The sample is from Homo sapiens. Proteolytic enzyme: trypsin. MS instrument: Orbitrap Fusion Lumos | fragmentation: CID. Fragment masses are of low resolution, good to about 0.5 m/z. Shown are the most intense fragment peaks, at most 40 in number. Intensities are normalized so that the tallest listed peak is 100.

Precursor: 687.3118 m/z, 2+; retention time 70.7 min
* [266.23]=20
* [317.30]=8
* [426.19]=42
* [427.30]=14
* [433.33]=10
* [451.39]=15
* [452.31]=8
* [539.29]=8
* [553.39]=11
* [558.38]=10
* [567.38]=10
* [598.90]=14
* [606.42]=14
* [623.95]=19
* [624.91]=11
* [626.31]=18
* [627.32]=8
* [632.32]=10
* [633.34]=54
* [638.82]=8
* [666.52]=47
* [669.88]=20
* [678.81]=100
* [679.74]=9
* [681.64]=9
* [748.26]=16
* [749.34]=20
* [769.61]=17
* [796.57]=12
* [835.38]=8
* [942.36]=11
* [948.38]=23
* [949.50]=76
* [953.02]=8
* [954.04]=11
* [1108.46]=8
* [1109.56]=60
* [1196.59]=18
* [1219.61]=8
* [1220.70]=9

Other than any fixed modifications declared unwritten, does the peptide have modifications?
Yes - a TMTpro tag on the N-terminus, carbamidomethylation on C6 and carbamidomethylation on C8.

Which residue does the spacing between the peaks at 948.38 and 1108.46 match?
A residue mass of 160.03, that of cysteine (C) with carbamidomethylation, matches the observed gap of 160.08.

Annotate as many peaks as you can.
{"y2+": 266.23, "y3+": 426.19, "y4+": 539.29, "y5+": 626.31, "b1+": 433.33, "b3+": 748.26, "b4+": 835.38, "b5+": 948.38, "b6+": 1108.46, "y3+ isotope": 427.30, "y5+ isotope": 627.32}

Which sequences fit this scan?
#1 [TMTpro]-QWESLC[Carbamidomethyl]SC[Carbamidomethyl] (confidence 98%)

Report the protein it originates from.
Zinc finger C3HC-type protein 1 (ZC3HC1, Q86WB0), residues 495 to 502.

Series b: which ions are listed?
b1, b3, b4, b5 and b6.

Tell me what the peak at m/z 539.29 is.
The peak at m/z 539.29 is the ion y4+, which here means the last 4 residues (LCSC), charge 1+.